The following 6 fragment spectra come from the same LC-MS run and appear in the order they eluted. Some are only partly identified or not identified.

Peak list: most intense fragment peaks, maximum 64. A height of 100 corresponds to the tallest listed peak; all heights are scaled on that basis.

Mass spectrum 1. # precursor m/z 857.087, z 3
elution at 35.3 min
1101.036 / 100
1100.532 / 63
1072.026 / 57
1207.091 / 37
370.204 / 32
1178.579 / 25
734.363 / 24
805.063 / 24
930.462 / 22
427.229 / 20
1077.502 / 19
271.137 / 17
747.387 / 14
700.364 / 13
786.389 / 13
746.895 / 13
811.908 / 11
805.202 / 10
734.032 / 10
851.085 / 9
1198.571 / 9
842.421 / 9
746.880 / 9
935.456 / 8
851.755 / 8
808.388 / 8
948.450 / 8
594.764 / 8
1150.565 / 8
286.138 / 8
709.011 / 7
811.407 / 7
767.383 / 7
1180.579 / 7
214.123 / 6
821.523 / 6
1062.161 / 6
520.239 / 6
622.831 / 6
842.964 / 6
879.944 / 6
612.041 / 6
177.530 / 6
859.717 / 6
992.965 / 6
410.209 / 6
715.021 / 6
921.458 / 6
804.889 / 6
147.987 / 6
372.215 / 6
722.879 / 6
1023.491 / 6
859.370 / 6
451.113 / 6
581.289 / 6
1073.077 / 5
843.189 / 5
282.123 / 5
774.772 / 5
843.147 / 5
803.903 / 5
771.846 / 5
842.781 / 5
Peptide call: [Carbamidomethyl]-VGGVGPADTHEPLRPEAEPGELER (unlikely, 35%)
Peaks accounted for:
214.123 b2
271.137 b3
370.204 b4
427.229 b5
700.364 y6
746.895 y13++
805.063 y23+++
811.407 b9
851.085 p-H2O+++
879.944 y15++
921.458 y16-H2O++
930.462 y16++
935.456 b18++
948.450 b10
1023.491 y18++
1072.026 y19++
1077.502 b11
1100.532 y20++
1101.036 y20++ isotope
1178.579 y22++
1198.571 y23-NH3++
1207.091 y23++

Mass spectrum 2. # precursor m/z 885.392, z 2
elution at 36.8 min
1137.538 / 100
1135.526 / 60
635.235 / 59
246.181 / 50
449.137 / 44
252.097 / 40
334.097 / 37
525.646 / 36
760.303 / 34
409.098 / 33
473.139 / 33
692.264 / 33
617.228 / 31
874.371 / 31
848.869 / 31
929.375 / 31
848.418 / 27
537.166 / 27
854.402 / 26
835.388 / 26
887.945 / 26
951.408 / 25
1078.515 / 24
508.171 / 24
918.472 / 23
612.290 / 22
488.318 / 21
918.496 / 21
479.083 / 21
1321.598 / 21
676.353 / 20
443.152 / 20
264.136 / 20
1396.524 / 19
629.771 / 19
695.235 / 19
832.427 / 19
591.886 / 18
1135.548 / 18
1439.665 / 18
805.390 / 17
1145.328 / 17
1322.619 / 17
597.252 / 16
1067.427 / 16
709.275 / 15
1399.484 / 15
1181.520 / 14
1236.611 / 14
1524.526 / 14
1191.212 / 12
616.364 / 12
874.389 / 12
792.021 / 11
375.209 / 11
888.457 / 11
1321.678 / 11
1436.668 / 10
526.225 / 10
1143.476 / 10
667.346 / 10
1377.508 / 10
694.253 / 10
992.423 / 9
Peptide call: [Carbamidomethyl]-M[Oxidation]EDSVGC[Carbamidomethyl]LETAEEVK (unlikely, 35%)
Peaks accounted for:
246.181 y2
449.137 b3
617.228 b5-H2O
635.235 b5
676.353 y6
692.264 b6
805.390 y7
918.472 y8
1078.515 y9
1135.526 y10
1377.508 b12-H2O
1436.668 y13

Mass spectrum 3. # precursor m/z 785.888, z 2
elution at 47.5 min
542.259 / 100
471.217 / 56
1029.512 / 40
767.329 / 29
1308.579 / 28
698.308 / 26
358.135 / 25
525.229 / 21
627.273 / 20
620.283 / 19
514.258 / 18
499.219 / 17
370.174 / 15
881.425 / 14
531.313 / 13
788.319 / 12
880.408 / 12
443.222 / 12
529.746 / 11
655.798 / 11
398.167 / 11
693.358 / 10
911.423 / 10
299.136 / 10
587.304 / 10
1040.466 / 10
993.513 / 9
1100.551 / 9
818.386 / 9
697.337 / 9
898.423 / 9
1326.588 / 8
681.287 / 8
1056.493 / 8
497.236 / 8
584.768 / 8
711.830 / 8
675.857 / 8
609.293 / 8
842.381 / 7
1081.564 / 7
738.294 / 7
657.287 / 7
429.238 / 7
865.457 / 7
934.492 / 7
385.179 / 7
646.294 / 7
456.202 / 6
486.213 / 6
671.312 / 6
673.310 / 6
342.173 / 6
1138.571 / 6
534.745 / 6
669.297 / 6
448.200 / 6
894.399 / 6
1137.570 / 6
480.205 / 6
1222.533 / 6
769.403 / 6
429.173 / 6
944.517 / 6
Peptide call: NQDLAPNSAEQASIL (probable, 90%)
Peaks accounted for:
299.136 internal PNS
358.135 b3
370.174 internal APNS
443.222 a4
471.217 b4
514.258 a5
525.229 b5-NH3
531.313 y5
542.259 b5
627.273 internal PNSAEQ
894.399 b9-NH3
911.423 b9
1029.512 y10
1040.466 b10
1100.551 y11
1222.533 b12-NH3
1308.579 b13-H2O
1326.588 b13

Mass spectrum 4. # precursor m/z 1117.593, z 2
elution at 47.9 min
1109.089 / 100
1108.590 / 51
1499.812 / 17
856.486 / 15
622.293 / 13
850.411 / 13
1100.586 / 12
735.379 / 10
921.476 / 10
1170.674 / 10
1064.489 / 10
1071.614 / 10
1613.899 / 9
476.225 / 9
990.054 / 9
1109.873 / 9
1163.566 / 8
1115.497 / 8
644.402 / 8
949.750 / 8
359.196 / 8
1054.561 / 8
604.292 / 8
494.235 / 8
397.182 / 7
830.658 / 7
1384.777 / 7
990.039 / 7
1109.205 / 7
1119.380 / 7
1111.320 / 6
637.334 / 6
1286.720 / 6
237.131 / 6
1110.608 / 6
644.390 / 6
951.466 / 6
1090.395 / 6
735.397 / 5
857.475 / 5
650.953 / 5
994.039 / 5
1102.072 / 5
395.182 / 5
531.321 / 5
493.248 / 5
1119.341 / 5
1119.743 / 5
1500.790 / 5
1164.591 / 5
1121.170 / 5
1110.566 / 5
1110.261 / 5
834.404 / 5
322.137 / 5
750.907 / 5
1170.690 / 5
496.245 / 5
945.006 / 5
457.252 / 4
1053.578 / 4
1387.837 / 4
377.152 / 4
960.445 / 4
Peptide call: EQHVQIDVDVSKPDLTAALR (probable, 90%)
Peaks accounted for:
377.152 b3-H2O
476.225 b4-H2O
493.248 internal QHVQ
494.235 b4
531.321 y5
604.292 b5-H2O
622.293 b5
644.402 y6
735.379 b6
850.411 b7
856.486 y8
1064.489 b9
1071.614 y10
1108.590 p-H2O++
1109.089 p-NH3++
1163.566 b10
1170.690 y11
1384.777 y13
1499.812 y14

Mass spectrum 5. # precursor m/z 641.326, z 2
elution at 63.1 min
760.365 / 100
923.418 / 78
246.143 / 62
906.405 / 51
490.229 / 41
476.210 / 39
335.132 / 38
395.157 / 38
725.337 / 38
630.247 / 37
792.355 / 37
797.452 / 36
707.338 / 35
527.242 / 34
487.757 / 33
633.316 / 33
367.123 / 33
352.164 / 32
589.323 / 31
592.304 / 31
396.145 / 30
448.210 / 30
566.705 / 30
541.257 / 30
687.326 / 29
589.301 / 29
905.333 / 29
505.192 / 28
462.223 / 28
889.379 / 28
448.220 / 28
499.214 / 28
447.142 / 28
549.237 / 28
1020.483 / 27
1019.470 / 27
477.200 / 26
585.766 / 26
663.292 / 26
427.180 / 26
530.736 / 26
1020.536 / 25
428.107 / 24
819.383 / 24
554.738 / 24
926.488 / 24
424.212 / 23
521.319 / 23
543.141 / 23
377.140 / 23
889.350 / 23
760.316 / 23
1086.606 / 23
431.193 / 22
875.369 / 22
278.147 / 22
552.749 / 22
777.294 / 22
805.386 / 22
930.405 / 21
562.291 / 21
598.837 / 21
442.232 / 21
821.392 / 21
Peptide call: INFDVNGYIVGA (likely, 75%)
Peaks accounted for:
246.143 y3
490.229 b4
589.301 b5
760.365 b7
906.405 b8-NH3
923.418 b8
1019.470 b9-NH3

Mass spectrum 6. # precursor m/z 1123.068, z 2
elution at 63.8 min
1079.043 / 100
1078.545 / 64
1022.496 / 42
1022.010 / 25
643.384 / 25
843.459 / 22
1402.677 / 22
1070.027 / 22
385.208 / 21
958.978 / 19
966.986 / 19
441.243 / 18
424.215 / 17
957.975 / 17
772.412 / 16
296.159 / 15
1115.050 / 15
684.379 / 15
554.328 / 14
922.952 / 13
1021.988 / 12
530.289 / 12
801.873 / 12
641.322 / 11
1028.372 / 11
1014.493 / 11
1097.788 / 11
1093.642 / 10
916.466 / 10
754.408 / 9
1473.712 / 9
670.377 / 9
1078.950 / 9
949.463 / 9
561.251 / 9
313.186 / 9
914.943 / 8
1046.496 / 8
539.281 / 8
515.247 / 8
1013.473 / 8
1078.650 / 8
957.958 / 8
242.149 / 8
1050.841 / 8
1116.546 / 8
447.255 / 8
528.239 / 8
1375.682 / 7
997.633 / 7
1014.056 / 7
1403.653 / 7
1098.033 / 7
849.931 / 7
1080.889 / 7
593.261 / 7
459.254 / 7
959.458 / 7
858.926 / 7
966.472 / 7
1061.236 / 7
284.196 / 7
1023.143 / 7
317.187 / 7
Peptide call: KLEGDSTDLSDQIAELQAQIA (probable, 90%)
Peaks accounted for:
313.186 y3-H2O
385.208 y4-NH3
441.243 internal LQAQ
515.247 b10-NH3++
530.289 y5
643.384 y6
754.408 y7-H2O
772.412 y7
801.873 b15++
843.459 y8
949.463 b18-NH3++
957.975 b18++
959.458 b9
1013.473 b19-NH3++
1021.988 b19++
1046.496 b10
1070.027 b20-NH3++
1078.545 b20++
1079.043 b20++ isotope
1402.677 b13
1473.712 b14

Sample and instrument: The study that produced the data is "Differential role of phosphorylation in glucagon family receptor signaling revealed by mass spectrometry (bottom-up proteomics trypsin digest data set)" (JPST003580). The sample analysed here came from Homo sapiens. FreeStyle 293-F lysates; anti-FLAG (or streptavidin) enrichment on AssayMap Bravo; reduction, alkylation, trypsin/Lys-C digest; nanoElute C18 80 min gradient on timsTOF Pro, DDA-PASEF and DIA-PASEF; Mascot search and Skyline quantification. Enzyme used for proteolysis: trypsin.